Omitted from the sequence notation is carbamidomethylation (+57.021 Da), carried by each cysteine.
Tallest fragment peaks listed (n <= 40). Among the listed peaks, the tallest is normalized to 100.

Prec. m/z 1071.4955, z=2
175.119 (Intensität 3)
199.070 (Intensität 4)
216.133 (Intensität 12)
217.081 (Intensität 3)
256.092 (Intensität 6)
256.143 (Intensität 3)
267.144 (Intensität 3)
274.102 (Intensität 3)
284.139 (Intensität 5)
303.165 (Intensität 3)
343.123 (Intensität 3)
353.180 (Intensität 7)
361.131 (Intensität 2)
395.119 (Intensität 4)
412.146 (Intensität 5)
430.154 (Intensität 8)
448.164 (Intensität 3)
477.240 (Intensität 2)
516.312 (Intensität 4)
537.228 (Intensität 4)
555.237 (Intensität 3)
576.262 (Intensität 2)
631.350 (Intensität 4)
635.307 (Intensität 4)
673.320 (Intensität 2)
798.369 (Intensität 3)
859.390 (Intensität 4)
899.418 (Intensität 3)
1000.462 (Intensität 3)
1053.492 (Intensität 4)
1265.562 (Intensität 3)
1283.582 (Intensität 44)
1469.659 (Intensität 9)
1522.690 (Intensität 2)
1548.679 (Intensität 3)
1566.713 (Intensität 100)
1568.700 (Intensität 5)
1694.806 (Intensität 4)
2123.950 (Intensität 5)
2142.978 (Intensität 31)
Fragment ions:
175.119	y1
477.240	y5
635.307	y7
798.369	y8
899.418	y9
1000.462	y10
1283.582	y13
1469.659	y14
1566.713	y15
1694.806	y16
274.102	b3
361.131	b4
448.164	b5
576.262	b6
859.390	b8
1053.492	y11-18
1265.562	y13-18
256.092	b3-18
343.123	b4-18
430.154	b5-18
199.070	internal SE-18
216.133	internal SK
217.081	internal SE
256.143	internal PW-28
284.139	internal PW
303.165	internal SSK
Proposed peptides:
1. GSESSKPWPDATTYGTGSASR: confident, 99%
Mods: none
Theoretical neutral mass: 2140.9661 Da
Explained intensity: 74%
Cleavages seen: 12 of 20
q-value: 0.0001
Precursor neutral mass: 2140.976 Da
Order taken from the database: G1-E3, P9-A11, G15-T16, G17-S20

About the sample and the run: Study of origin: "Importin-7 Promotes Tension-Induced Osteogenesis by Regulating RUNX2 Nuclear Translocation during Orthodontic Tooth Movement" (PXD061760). The sample was taken from Rattus norvegicus. The digest was prepared with trypsin. What were the spectra measured on? Q Exactive. These are deconvoluted peaks, so an ion of higher charge, the precursor included, can appear at its 1+ m/z.